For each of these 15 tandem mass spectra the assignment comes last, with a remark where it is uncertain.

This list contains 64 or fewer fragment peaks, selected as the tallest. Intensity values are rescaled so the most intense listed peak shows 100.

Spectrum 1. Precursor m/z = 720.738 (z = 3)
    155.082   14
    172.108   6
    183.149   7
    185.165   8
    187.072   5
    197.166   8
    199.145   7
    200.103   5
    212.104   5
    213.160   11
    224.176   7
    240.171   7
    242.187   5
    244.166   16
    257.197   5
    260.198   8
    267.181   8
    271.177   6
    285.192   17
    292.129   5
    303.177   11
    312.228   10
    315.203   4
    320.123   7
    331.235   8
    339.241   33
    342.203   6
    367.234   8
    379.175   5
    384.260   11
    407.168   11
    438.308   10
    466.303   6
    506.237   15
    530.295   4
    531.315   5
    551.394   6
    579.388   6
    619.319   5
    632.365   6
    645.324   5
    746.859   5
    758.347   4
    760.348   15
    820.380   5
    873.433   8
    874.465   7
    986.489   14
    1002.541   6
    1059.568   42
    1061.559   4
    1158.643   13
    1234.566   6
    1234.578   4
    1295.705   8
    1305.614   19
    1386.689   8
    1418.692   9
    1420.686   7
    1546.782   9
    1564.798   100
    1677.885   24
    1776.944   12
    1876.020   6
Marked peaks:
260.20	y2 +IK
331.24	y3 +A
531.32	y5 +AE
632.37	y6 +T
1002.54	y9 +QEI
1059.57	y10 +G
1295.71	y12 +HV
1564.80	y15 +PGD
1677.89	y16 +L
1776.94	y17 +V
1876.02	y18 +V
172.11	b1 +[Carbamyl]-K
285.19	b2 +I
384.26	b3 +V
242.19	y2-H2O
1546.78	y15-H2O
267.18	b2-H2O
367.23	b3-NH3
466.30	b4-NH3
579.39	b5-NH3
257.20	a2
155.08	PG internal
185.17	IV-CO internal
199.15	VV internal
213.16	IV internal
312.23	IVV internal
407.17	PGDH internal
506.24	PGDHV internal
Sequence: [Carbamyl]-KIVVLPGDHVGQEITAEAIK
Probability correct: 0.90
Cleavages seen: 12 of 19
Protein: 3-isopropylmalate dehydrogenase (LEU2, P04173)
Residues: 6-25
Residues the ladder does not order: P6-D8, H9-V10, Q12-I14, A16-E17, I19-K20

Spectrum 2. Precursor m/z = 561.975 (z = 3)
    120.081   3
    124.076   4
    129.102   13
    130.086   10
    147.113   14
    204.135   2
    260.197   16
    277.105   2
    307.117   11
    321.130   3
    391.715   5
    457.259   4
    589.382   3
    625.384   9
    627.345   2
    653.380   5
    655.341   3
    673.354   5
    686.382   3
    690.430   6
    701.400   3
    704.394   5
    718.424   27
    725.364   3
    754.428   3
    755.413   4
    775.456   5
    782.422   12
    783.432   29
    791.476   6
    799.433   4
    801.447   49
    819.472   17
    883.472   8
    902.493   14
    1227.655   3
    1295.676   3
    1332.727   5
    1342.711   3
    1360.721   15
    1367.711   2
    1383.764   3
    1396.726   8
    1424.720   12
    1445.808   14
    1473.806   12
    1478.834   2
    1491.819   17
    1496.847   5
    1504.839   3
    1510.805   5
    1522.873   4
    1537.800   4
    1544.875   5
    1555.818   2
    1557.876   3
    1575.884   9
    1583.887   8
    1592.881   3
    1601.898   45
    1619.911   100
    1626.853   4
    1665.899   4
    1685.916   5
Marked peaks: none
Sequence: no confident match

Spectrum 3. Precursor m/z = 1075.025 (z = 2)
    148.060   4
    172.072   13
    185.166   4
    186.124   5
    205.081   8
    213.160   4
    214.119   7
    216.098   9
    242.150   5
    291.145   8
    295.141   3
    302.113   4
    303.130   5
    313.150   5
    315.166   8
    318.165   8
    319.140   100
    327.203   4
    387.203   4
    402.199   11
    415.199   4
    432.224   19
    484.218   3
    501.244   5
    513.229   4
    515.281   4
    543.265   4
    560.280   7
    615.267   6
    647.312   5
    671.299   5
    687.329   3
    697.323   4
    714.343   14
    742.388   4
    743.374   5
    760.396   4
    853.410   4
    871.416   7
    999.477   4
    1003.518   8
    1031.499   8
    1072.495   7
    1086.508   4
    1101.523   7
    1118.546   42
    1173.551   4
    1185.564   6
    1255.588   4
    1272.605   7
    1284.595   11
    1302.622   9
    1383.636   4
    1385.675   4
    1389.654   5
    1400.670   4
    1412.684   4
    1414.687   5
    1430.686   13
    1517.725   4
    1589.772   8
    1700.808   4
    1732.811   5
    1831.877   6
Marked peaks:
148.06	y1 +E
205.08	y2 +G
318.17	y3 +L
1031.50	y10
1389.65	y13 +KDD
1589.77	y15 +SL
172.07	b2 +NG
319.14	b3 +F
432.22	b4 +I
560.28	b5 +Q
647.31	b6 +S
760.40	b7 +L
1003.52	b9 +KD
1118.55	b10 +D
1302.62	b12 +PS
1430.69	b13 +Q
1517.73	b14 +S
1732.81	b16 +TN
1831.88	b17 +V
1700.81	y16-NH3
302.11	b3-NH3
415.20	b4-NH3
742.39	b7-H2O
743.37	b7-NH3
1101.52	b10-NH3
1412.68	b13-H2O
291.15	a3
185.17	VL-CO internal
186.12	NV-CO internal
213.16	VL internal
214.12	NV internal
216.10	QS internal
242.15	IQ internal
295.14	PSQ-H2O internal
303.13	SQS internal
313.15	PSQ internal
315.17	TNV internal
327.20	NVL internal
402.20	STNV internal
Sequence: NGFIQSLKDDPSQSTNVLGE
Probability correct: 0.99
Cleavages seen: 15 of 19
Protein: Immunoglobulin G-binding protein A (spa, P38507)
Residues: 123-142
Residues the ladder does not order: N1-G2, K8-D9, P11-S12, T15-N16

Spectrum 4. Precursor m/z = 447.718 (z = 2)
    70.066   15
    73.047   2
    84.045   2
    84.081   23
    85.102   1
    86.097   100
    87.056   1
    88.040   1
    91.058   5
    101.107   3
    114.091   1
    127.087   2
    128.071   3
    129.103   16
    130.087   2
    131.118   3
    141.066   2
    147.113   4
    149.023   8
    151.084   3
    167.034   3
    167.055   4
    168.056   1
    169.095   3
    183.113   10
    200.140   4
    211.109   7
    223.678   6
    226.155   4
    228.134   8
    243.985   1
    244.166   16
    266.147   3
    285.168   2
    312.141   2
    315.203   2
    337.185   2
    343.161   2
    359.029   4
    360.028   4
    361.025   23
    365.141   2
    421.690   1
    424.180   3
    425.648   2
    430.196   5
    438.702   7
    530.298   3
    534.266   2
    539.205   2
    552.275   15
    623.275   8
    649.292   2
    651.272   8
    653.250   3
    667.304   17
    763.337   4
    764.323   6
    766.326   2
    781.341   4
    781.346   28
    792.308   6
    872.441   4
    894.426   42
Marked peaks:
147.11	y1 +K
244.17	y2 +P
315.20	y3 +A
530.30	y5 +SQ
667.30	y6 +D[Cation:Na]
781.35	y7 +N
228.13	b2 +LN
365.14	b3 +D[Cation:Na]
651.27	b6 +SQA
129.10	y1-H2O
130.09	y1-NH3
226.16	y2-H2O
649.29	y6-H2O
763.34	y7-H2O
764.32	y7-NH3
211.11	b2-NH3
200.14	a2
623.28	a6
894.43	precursor
70.07	imm P
84.05	imm Q-NH3
84.08	imm K-NH3
86.10	imm L/I
87.06	imm N
101.11	imm K
Sequence: LNDSQAPK, carrying a sodium ion in place of a proton (+21.982 Da) at an undetermined site
Probability correct: 0.90
Protein: Immunoglobulin G-binding protein A (spa, P38507)
Residues: 85-92

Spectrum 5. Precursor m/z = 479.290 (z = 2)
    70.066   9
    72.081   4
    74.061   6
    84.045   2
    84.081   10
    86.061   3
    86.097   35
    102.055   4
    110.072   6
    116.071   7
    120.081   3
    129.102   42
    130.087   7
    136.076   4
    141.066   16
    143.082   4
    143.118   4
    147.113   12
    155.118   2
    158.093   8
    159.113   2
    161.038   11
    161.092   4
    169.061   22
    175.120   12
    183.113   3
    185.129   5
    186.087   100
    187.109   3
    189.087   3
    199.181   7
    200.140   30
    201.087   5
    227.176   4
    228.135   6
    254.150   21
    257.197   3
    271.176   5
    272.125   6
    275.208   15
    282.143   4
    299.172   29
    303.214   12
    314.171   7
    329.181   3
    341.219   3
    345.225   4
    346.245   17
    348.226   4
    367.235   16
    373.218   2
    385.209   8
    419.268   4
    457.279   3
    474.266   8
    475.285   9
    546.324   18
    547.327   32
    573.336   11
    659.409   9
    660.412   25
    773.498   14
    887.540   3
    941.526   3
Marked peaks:
147.11	y1 +K
275.21	y2 +K
346.25	y3 +A
475.29	y4 +E
546.32	y5 +A
659.41	y6 +L
186.09	b2 +AN
299.17	b3 +L
129.10	y1-H2O
130.09	y1-NH3
257.20	y2-H2O
457.28	y4-H2O
169.06	b2-NH3
282.14	b3-NH3
158.09	a2
271.18	a3
185.13	LA internal
199.18	LL-CO internal
200.14	AK internal
201.09	AE internal
227.18	LL internal
228.14	NL internal
272.13	AEA internal
314.17	LAE internal
329.18	EAK internal
341.22	NLL internal
385.21	LAEA internal
84.05	imm E-H2O
84.08	imm K-NH3
86.10	imm L/I
102.06	imm E
Sequence: ANLLAEAKK
Probability correct: 0.99
Cleavages seen: 7 of 8
Protein: Immunoglobulin G-binding protein A (spa, P38507)
Residues the ladder does not order: A1-N2

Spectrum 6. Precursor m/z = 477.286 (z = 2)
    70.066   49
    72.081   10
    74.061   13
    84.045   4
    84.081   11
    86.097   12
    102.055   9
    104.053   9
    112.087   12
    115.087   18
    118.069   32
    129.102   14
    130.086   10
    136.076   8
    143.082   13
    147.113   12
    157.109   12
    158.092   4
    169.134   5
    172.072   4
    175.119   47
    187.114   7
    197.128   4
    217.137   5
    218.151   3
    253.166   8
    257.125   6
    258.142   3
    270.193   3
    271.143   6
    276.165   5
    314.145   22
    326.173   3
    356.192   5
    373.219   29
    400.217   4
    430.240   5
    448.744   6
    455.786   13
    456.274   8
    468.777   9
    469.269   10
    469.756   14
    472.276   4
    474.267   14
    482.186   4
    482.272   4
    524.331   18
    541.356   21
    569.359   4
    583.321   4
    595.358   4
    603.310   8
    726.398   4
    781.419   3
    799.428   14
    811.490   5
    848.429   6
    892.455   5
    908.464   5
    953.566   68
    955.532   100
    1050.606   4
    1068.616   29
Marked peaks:
175.12	y1 +R
541.36	y4 +PLR
811.49	y7 +NGV
143.08	b1 +[Carbamyl]-V
257.13	b2 +N
314.15	b3 +G
157.11	y1-H2O
158.09	y1-NH3
524.33	y4-NH3
115.09	a1
468.78	precursor-NH3++
953.57	precursor
271.14	NGV internal
70.07	imm P
72.08	imm V
86.10	imm L/I
112.09	imm R-NH3
Sequence: [Carbamyl]-VNGVPLRR
Probability correct: 0.90
Cleavages seen: 5 of 7
Residues the ladder does not order: P5-R7

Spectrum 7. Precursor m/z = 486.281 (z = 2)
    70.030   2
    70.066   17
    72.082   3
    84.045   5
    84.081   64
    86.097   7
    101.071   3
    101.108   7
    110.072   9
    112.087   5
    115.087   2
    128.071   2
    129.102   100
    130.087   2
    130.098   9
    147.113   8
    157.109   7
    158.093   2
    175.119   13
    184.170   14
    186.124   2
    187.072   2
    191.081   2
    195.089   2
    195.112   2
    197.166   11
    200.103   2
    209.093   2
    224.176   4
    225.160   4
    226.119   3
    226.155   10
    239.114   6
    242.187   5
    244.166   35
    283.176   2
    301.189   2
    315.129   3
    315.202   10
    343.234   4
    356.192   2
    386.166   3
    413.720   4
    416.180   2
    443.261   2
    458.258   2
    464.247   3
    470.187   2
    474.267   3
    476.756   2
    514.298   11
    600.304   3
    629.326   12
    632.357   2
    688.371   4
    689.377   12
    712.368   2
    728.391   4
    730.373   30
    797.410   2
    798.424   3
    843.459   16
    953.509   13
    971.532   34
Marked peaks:
147.11	y1 +K
244.17	y2 +P
315.20	y3 +A
443.26	y4 +Q
514.30	y5 +A
629.33	y6 +D
730.37	y7 +T
843.46	y8 +L
242.19	b2 +KL
343.23	b3 +T
458.26	b4 +D
728.39	b7 +AQA
129.10	y1-H2O
130.09	y1-NH3
226.16	y2-H2O
712.37	y7-H2O
413.72	y8-NH3++
224.18	b2-H2O
225.16	b2-NH3
101.11	a1
315.13	DAQ internal
386.17	DAQA internal
416.18	TDAQ internal
70.07	imm P
84.05	imm Q-NH3
84.08	imm K-NH3
86.10	imm L/I
101.07	imm Q
Sequence: KLTDAQAPK
Probability correct: 0.75
Could also be: anything else, 0.25

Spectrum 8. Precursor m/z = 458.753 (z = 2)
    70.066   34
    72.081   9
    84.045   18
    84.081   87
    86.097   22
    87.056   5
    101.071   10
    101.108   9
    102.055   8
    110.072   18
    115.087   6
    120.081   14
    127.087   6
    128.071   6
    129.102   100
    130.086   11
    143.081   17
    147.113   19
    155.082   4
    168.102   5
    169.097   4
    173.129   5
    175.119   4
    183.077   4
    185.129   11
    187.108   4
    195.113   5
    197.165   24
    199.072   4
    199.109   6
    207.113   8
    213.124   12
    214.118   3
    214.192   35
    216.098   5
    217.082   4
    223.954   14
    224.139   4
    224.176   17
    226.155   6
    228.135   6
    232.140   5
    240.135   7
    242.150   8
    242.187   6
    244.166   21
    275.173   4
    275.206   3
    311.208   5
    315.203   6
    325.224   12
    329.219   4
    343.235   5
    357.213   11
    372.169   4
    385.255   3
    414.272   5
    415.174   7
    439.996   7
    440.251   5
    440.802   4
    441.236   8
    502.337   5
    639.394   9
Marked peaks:
147.11	y1 +K
275.21	y2 +K
502.34	y4 +VQ
639.39	y5 +H
415.17	b3 +[Carbamyl]-SFH
129.10	y1-H2O
130.09	y1-NH3
385.26	y3-H2O
72.08	imm V
84.05	imm Q-NH3
84.08	imm K-NH3
101.07	imm Q
101.11	imm K
110.07	imm H
120.08	imm F
Sequence: [Carbamyl]-SFHVQKK
Probability correct: 0.35
Could also be: anything else, 0.65

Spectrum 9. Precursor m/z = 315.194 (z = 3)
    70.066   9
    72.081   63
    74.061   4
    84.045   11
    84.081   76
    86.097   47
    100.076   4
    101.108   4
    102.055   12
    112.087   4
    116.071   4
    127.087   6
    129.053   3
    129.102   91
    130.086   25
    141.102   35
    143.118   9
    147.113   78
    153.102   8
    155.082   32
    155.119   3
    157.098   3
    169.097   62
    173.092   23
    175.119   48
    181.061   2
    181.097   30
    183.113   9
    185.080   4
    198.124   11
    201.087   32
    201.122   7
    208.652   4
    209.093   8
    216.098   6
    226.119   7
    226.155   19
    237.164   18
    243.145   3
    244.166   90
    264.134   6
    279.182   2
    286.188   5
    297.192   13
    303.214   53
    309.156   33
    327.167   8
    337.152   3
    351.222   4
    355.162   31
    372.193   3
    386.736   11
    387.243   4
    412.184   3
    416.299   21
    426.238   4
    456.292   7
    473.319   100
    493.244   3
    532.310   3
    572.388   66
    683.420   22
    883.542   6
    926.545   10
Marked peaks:
175.12	y1 +R
303.21	y2 +K
416.30	y3 +L
208.65	y3++
473.32	y4 +G
237.16	y4++
572.39	y5 +V
351.22	y6++ +E
386.74	y7++ +A
243.15	b2 +[Carbamyl]-KA
286.19	y2-NH3
456.29	y4-NH3
683.42	y6-H2O
226.12	b2-NH3
355.16	b3-NH3
72.08	imm V
84.05	imm E-H2O
84.08	imm K-NH3
86.10	imm L/I
101.11	imm K
102.06	imm E
112.09	imm R-NH3
Sequence: [Carbamyl]-KAEVGLKR
Probability correct: 0.60
Could also be: K[Carbamyl]AEVGLKR, 0.30; anything else, 0.10

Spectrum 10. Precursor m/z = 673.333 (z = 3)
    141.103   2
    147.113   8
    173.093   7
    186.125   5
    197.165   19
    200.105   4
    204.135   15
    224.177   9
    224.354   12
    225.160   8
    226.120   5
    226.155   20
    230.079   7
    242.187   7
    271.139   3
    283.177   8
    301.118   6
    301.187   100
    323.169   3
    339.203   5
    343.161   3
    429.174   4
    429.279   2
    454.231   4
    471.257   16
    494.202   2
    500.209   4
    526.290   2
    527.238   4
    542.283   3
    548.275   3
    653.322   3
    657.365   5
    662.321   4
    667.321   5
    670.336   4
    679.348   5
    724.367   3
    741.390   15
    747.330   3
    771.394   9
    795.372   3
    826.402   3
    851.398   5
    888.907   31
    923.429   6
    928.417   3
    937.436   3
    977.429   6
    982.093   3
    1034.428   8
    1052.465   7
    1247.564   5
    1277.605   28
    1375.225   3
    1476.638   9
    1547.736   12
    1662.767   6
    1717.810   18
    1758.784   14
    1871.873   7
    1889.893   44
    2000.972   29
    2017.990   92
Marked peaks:
147.11	y1 +K
204.14	y2 +G
301.19	y3 +P
429.28	y4 +K
657.37	y6 +NN
923.43	y8 +E[Cation:Na]D
1052.47	y9 +E
1277.61	y11 +PK
1547.74	y14 +AQA
1662.77	y15 +D
888.91	y16++ +N
1889.89	y17 +L
242.19	b2 +KL
471.26	b4 +ND
542.28	b5 +A
741.39	b7 +QA
795.37	b14++
1717.81	b15 +K
1871.87	b17 +PG
186.13	y2-H2O
283.18	y3-H2O
526.29	y5-NH3
1758.78	y16-H2O
224.18	b2-H2O
225.16	b2-NH3
339.20	b3-NH3
454.23	b4-NH3
653.32	b6-NH3
724.37	b7-NH3
667.32	precursor-H2O+++
2017.99	precursor
200.11	AQ internal
226.16	PK internal
230.08	ND internal
271.14	AQA internal
343.16	LND internal
429.17	NDAQ internal
Sequence: KLNDAQAPKEEDNNKPGK + a sodium ion in place of a proton (+21.982 Da) (site open)
Probability correct: 0.90
Protein: Immunoglobulin G-binding protein A (spa, P38507)
Residues: 319-336

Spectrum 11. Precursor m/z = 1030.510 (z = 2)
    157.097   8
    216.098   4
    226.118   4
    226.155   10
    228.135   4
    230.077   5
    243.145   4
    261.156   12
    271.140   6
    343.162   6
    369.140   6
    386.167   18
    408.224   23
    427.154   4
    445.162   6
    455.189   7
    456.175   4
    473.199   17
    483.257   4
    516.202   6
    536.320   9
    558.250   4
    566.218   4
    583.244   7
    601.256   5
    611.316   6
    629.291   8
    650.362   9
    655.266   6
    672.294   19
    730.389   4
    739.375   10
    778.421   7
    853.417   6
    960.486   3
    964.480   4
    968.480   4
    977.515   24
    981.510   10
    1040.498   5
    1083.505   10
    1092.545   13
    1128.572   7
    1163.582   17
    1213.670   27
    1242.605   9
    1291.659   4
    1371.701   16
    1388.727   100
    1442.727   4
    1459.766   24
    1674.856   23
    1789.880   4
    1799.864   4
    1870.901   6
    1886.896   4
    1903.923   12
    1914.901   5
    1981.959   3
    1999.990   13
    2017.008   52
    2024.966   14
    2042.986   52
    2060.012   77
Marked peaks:
261.16	y2 +NK
408.22	y3 +F
536.32	y4 +K
650.36	y5 +N
778.42	y6 +Q
977.52	y8 +AQ
1092.55	y9 +D
1163.58	y10 +A
1388.73	y12 +PK
1459.77	y13 +A
730.39	y13++
1674.86	y15 +SQ
1789.88	y16 +D
1903.92	y17 +N
157.10	b1 +[Carbamyl]-L
271.14	b2 +N
386.17	b3 +D
473.20	b4 +S
601.26	b5 +Q
672.29	b6 +A
968.48	b9 +PKA
1083.51	b10 +D
1799.86	b16
960.49	y8-NH3
1371.70	y12-NH3
1442.73	y13-NH3
1886.90	y17-NH3
369.14	b3-NH3
455.19	b4-H2O
456.18	b4-NH3
583.24	b5-H2O
655.27	b6-NH3
243.15	a2
2060.01	precursor
216.10	SQ internal
226.16	PK internal
230.08	ND internal
483.26	PKADA internal
611.32	PKADAQ internal
Sequence: [Carbamyl]-LNDSQAPKADAQQNKFNK
Probability correct: 0.80
Could also be: anything else, 0.20

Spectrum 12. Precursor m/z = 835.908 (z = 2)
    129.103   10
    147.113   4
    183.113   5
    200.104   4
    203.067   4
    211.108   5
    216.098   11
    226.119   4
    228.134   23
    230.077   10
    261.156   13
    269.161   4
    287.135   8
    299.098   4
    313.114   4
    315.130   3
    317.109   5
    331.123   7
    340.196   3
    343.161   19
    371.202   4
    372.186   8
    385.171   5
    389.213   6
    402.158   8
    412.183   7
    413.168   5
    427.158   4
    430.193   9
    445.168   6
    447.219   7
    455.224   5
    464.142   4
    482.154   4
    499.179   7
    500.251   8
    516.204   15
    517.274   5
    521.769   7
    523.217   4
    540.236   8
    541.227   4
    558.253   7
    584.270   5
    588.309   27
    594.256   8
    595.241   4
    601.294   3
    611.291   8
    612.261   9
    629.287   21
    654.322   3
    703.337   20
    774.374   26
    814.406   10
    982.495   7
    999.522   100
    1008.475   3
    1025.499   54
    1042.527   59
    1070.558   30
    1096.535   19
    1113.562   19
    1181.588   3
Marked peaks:
147.11	y1 +K
261.16	y2 +N
389.21	y3 +Q
517.27	y4 +Q
588.31	y5 +A
703.34	y6 +D
774.37	y7 +A
1042.53	y9 +PK[Carbamyl]
521.77	y9++
1113.56	y10 +A
228.13	b2 +LN
343.16	b3 +D
430.19	b4 +S
558.25	b5 +Q
629.29	b6 +A
129.10	y1-H2O
371.20	y3-H2O
372.19	y3-NH3
500.25	y4-NH3
1025.50	y9-NH3
1096.54	y10-NH3
211.11	b2-NH3
412.18	b4-H2O
413.17	b4-NH3
540.24	b5-H2O
541.23	b5-NH3
612.26	b6-NH3
601.29	a6
200.10	QA internal
203.07	DS internal
216.10	SQ internal
230.08	ND internal
269.16	PK[Carbamyl] internal
287.14	SQA internal
299.10	NDS-H2O internal
313.11	DSQ-H2O internal
315.13	DAQ internal
317.11	NDS internal
331.12	DSQ internal
340.20	APK[Carbamyl] internal
445.17	NDSQ internal
455.22	PK[Carbamyl]AD internal
654.32	PK[Carbamyl]ADAQ internal
Sequence: LNDSQAPK[Carbamyl]ADAQQNK
Probability correct: 0.90
Cleavages seen: 12 of 14
Protein: Immunoglobulin G-binding protein A (spa, P38507)
Residues: 85-99
Residues the ladder does not order: L1-N2, P7-K8

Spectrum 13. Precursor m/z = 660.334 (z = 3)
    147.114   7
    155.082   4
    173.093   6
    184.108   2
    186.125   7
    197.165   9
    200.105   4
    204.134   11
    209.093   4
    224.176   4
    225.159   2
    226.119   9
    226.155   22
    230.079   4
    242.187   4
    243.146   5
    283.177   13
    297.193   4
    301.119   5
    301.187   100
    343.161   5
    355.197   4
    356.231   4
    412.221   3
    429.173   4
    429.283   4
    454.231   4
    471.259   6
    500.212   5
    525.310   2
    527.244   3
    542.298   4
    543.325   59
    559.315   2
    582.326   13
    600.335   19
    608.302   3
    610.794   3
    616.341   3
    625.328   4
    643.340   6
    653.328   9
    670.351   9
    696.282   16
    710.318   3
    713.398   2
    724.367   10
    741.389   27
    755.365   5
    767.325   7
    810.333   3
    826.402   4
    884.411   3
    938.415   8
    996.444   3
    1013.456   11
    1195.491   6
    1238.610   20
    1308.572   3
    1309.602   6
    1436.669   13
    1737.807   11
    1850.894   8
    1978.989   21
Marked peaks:
147.11	y1 +K
204.13	y2 +G
301.19	y3 +P
429.28	y4 +K
543.33	y5 +N
755.37	y7 +DN[Ammonia-loss]
884.41	y8 +E
1013.46	y9 +E
1238.61	y11 +PK
1737.81	y16
1850.89	y17 +L
242.19	b2 +KL
356.23	b3 +N
471.26	b4 +D
542.30	b5 +A
670.35	b6 +Q
741.39	b7 +A
1436.67	b13
186.13	y2-H2O
283.18	y3-H2O
610.79	y11-H2O++
224.18	b2-H2O
225.16	b2-NH3
454.23	b4-NH3
653.33	b6-NH3
724.37	b7-NH3
710.32	b13-NH3++
713.40	a7
1978.99	precursor
155.08	PG internal
200.11	AQ internal
226.16	PK internal
230.08	ND internal
243.15	NK internal
297.19	APK internal
343.16	LND internal
355.20	PKE internal
429.17	NDAQ internal
696.28	PKEEDN[Ammonia-loss] internal
Sequence: KLNDAQAPKEEDN[Ammonia-loss]NKPGK
Probability correct: 0.40
Could also be: KLNDAQAPKEEDNN[Ammonia-loss]KPGK, 0.30; anything else, 0.30

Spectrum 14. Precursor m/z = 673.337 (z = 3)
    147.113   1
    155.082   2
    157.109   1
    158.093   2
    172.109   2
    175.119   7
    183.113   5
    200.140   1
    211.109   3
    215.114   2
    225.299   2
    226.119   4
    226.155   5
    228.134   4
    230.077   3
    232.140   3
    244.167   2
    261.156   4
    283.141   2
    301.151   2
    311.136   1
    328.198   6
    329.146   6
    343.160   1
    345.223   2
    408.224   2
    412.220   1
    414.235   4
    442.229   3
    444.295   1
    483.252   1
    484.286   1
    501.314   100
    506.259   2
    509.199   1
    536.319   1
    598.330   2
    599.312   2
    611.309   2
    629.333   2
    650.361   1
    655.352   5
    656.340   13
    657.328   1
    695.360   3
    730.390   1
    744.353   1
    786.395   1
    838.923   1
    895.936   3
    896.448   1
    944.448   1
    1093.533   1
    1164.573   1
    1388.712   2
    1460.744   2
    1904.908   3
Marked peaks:
147.11	y1 +K
261.16	y2 +N
408.22	y3 +F
536.32	y4 +K
650.36	y5 +N
1093.53	y9
1164.57	y10 +A
695.36	y12++ +PK
1460.74	y13 +A
895.94	y16++ +DSQ
1904.91	y17 +N
228.13	b2 +LN
343.16	b3 +D
786.40	y14-NH3++
944.45	y17-NH3++
211.11	b2-NH3
200.14	a2
Sequence: LNDSQAPKADAQQ[Deamidated]NKFNK
Probability correct: 0.45
Could also be: LNDSQAPKADAQ[Deamidated]QNKFNK, 0.40; anything else, 0.15
Protein: Immunoglobulin G-binding protein A (spa, P38507)
Residues: 85-102

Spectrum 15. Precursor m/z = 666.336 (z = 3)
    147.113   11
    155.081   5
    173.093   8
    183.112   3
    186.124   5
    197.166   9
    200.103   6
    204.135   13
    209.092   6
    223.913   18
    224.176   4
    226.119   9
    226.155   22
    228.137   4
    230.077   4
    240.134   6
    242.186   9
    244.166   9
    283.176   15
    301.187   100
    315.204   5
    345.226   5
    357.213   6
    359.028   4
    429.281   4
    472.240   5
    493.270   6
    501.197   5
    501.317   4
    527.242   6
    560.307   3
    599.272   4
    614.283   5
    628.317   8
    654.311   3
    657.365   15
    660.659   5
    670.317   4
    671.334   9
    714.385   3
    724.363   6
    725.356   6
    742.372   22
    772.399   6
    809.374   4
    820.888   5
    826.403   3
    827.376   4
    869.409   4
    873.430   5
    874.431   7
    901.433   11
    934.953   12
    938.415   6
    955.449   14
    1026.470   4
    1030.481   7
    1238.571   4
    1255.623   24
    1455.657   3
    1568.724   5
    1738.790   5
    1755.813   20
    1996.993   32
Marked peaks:
147.11	y1 +K
204.14	y2 +G
301.19	y3 +P
429.28	y4 +K
657.37	y6 +NN
772.40	y7 +D
901.43	y8 +E
1030.48	y9 +E
1255.62	y11 +PK
628.32	y11++
820.89	y15++
1755.81	y16 +N[Deamidated]
934.95	y17++ +L
242.19	b2 +KL
357.21	b3 +N[Deamidated]
472.24	b4 +D
671.33	b6 +AQ
742.37	b7 +A
1568.72	b14
186.12	y2-H2O
283.18	y3-H2O
1738.79	y16-NH3
869.41	y16-H2O++
224.18	b2-H2O
654.31	b6-NH3
724.36	b7-H2O
660.66	precursor-NH3+++
1996.99	precursor
155.08	PG internal
200.10	AQ internal
226.16	PK internal
230.08	DN internal
Sequence: KLN[Deamidated]DAQAPKEEDNNKPGK
Probability correct: 0.99
Cleavages seen: 14 of 17
Protein: Immunoglobulin G-binding protein A (spa, P38507)
Residues: 319-336
Residues the ladder does not order: A5-Q6, P8-K9

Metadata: The sample analysed here came from Saccharomyces cerevisiae. Protease: trypsin. The data come from Q Exactive HF. Where isotope peaks gave a fragment's charge, it was converted to its singly charged m/z.